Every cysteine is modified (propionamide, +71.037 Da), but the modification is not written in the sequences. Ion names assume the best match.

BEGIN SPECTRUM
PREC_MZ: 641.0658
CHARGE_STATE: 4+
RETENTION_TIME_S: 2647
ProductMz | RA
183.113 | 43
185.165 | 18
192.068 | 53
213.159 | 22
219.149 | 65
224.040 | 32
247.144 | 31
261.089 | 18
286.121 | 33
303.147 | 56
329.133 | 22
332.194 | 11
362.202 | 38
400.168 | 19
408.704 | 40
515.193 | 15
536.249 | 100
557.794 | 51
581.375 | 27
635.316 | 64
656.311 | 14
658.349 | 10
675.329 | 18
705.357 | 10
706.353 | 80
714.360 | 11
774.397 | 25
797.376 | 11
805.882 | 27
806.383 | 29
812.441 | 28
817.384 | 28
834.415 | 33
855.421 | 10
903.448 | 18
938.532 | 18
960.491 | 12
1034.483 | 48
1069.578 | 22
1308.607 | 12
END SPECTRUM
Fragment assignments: y3 +SQK = 362.202, y4 +C = 536.249, y5 +V = 635.316, y6 +A = 706.353, y7 +Q = 834.415, b2 +CK = 303.147, b6 = 714.360, b8 +FV = 960.491, y7-17 = 817.384, y7-18^2+ = 408.704, b2-17 = 286.121, b11-18^2+ = 656.311, b14-18^2+ = 805.882, b15-18^2+ = 855.421, int FV-28 = 219.149, int FV = 247.144, int PVNTFV = 658.349, b14-18^2+ 13C = 806.383
Proposed peptide: CKPVNTFVH[Oxidation]ESLADVQAVCSQK - outside chance
Observed mass: 2560.234 Da

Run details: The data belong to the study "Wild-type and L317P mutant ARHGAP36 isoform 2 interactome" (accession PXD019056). The sample material stems from Mus musculus. NIH-3T3 cells expressing LAP-tagged ARHGAP36 (24 h post-transduction) lysed; anti-GFP capture, PreScission elution, S-protein agarose purification; on-bead DTT/acrylamide reduction-alkylation and Trypsin/LysC digestion; nanoLC-MS/MS (Q Exactive HF-X or Orbitrap Fusion), Byonic search, spectral counting. The sample: strain: NIH-3T3; material: fibroblast cells; treatment: retroviral transduction of ARHGAP36-LAP; time: 24 hours after transduction; medium: DMEM with 10% calf serum; extract: LAP tandem affinity purification (anti-GFP and S-protein beads), on-bead digest. The digest was prepared with trypsin.